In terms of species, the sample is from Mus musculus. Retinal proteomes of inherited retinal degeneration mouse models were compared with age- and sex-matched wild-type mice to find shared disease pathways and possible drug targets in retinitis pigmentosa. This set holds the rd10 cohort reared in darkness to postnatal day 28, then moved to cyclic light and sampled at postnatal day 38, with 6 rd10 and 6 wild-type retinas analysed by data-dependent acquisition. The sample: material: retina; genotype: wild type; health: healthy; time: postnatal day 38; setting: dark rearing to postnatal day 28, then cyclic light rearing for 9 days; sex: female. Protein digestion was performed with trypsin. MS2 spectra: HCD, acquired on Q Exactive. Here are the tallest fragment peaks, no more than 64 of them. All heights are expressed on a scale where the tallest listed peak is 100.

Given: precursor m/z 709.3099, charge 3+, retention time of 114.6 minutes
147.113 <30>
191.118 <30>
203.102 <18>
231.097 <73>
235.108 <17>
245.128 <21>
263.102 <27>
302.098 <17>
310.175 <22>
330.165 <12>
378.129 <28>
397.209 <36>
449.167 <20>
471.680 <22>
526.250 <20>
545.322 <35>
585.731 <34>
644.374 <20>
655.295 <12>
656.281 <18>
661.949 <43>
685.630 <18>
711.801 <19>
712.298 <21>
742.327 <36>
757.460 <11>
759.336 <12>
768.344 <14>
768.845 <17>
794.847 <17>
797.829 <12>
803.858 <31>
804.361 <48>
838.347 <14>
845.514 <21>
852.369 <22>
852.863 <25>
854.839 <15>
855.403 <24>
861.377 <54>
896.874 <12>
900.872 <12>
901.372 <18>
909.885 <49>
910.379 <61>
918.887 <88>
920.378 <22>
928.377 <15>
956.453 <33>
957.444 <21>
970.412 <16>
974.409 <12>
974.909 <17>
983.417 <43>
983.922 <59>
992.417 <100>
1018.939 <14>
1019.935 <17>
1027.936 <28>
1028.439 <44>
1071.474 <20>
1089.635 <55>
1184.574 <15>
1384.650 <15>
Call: AAFDDAIAELDTLSEESYK with a calcium ion in place of two protons (+37.947 Da) (unlocalised)
Reliability: fairly high, 90%
Source protein: 14-3-3 protein epsilon (Ywhae, P62259) | Residues: 197-215 | Organism: Mus musculus
Fragment matches: 147.113 is y1, 235.108 is int(FD-CO), 263.102 is int(FD), 302.098 is int(DDA), 310.175 is y2, 330.165 is int(LDT), 378.129 is int(FDD), 397.209 is y3, 449.167 is int(AFDD), 526.250 is y4, 655.295 is y5, 661.949 is y17 3+, 685.630 is y18 3+, 711.801 is y12 2+, 712.298 is y12 2+ M+1, 742.327 is y6, 759.336 is y13-H2O 2+, 768.344 is y13 2+, 768.845 is y13 2+ M+1, 794.847 is y14-H2O 2+, 803.858 is y14 2+, 804.361 is y14 2+ M+1, 852.369 is y15-H2O 2+, 852.863 is y15-NH3 2+, 855.403 is y7, 861.377 is y15 2+, 909.885 is y16-H2O 2+, 910.379 is y16-NH3 2+, 918.887 is y16 2+, 956.453 is y8, 983.417 is y17-H2O 2+, 983.922 is y17-NH3 2+, 992.417 is y17 2+, 1018.939 is y18-H2O 2+, 1027.936 is y18 2+, 1028.439 is y18 2+ M+1, 1071.474 is y9, 1184.574 is y10